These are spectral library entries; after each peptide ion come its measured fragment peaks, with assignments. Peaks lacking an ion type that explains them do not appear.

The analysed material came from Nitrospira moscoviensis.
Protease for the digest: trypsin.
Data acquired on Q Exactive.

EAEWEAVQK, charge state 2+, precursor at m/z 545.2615
84.045 ... 292 [Imm-E-H2O];
84.081 ... 252 [Imm-K-NH3];
101.071 ... 250 [Imm-Q];
102.055 ... 946 [a1+];
129.102 ... 367 [y1-H2O+];
130.085 ... 197 [y1-NH3+];
143.117 ... 104 [int. AV-CO];
147.112 ... 416 [y1+];
159.091 ... 1000 [Imm-W];
171.112 ... 79 [int. AV];
173.091 ... 659 [a2+];
183.076 ... 614 [b2-H2O+];
201.086 ... 394 [b2+];
228.133 ... 153 [int. VQ];
257.159 ... 292 [y2-H2O+];
258.143 ... 548 [y2-NH3+];
275.170 ... 375 [y2+];
288.134 ... 66 [int. EW-CO];
298.117 ... 326 [int. EW-H2O];
299.171 ... 100 [int. AVQ];
312.117 ... 80 [b3-H2O+];
316.129 ... 219 [int. EW];
330.128 ... 84 [b3+];
372.186 ... 114 [y6-NH3++];
374.238 ... 228 [y3+];
445.275 ... 543 [y4+];
498.196 ... 210 [b4-H2O+];
556.304 ... 131 [y5-H2O+];
574.318 ... 406 [y5+];
760.398 ... 291 [y6+];
889.433 ... 109 [y7+]
Conf.: confident

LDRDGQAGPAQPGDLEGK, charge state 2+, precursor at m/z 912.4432
147.110 ... 127 [y1+];
204.133 ... 447 [y2+];
270.107 ... 358 [int. PGD];
315.164 ... 213 [y3-H2O+];
333.177 ... 186 [y3+];
446.258 ... 246 [y4+];
482.732 ... 161 [b10-NH3++];
500.247 ... 166 [b4+];
512.232 ... 210 [int. PGDLE];
715.362 ... 907 [y7+];
756.360 ... 341 [b7+];
813.382 ... 234 [b8+];
981.464 ... 286 [b10+];
1081.528 ... 323 [a11+];
1109.526 ... 1000 [b11+];
1378.629 ... 268 [b14+];
1620.733 ... 234 [b16+]
Conf.: confident

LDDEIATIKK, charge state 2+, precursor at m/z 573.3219
84.045 ... 66 [Imm-E-H2O];
84.081 ... 101 [Imm-K-NH3];
86.096 ... 1000 [Imm-L/I];
129.102 ... 311 [y1-H2O+];
130.086 ... 164 [y1-NH3+];
147.112 ... 262 [y1+];
201.123 ... 156 [a2+];
215.138 ... 117 [int. TI];
229.117 ... 108 [b2+];
243.133 ... 62 [int. EI];
245.076 ... 87 [int. DE];
275.207 ... 63 [y2+];
344.143 ... 122 [b3+];
489.334 ... 62 [y4+];
560.368 ... 133 [y5+];
673.456 ... 82 [y6+];
917.517 ... 109 [y8+];
1032.541 ... 82 [y9+]
Conf.: confident

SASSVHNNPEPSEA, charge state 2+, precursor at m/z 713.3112
102.055 ... 101 [Imm-E];
110.071 ... 127 [Imm-H];
131.081 ... 240 [a2+];
157.096 ... 189 [int. PS-CO];
159.075 ... 194 [b2+];
167.080 ... 278 [int. PS-H2O];
185.091 ... 429 [int. PS];
189.086 ... 37 [int. SE-CO];
199.070 ... 48 [int. SE-H2O];
199.106 ... 33 [int. PE-CO];
201.086 ... 576 [y2-H2O+];
217.080 ... 278 [int. SE];
219.096 ... 169 [y2+];
227.101 ... 153 [int. PE];
246.107 ... 40 [b3+];
252.107 ... 105 [int. HN];
288.117 ... 71 [y3-H2O+];
296.122 ... 408 [int. EPS-H2O];
306.127 ... 212 [y3+];
314.132 ... 281 [int. EPS];
315.130 ... 70 [b4-H2O+];
366.151 ... 114 [int. HNN];
385.168 ... 146 [y4-H2O+];
399.175 ... 42 [b8++];
403.179 ... 1000 [y4+];
414.195 ... 46 [b5-H2O+];
447.704 ... 42 [b9++];
503.713 ... 32 [b10-NH3++];
541.267 ... 65 [a6+];
551.251 ... 60 [b6-H2O+];
569.264 ... 164 [b6+];
655.310 ... 36 [a7+];
683.308 ... 163 [b7+];
769.353 ... 78 [a8+];
779.330 ... 49 [b8-H2O+];
780.322 ... 105 [b8-NH3+];
797.348 ... 436 [b8+];
894.392 ... 47 [b9+];
1005.427 ... 49 [b10-H2O+];
1006.414 ... 136 [b10-NH3+];
1023.441 ... 391 [b10+]
Conf.: confident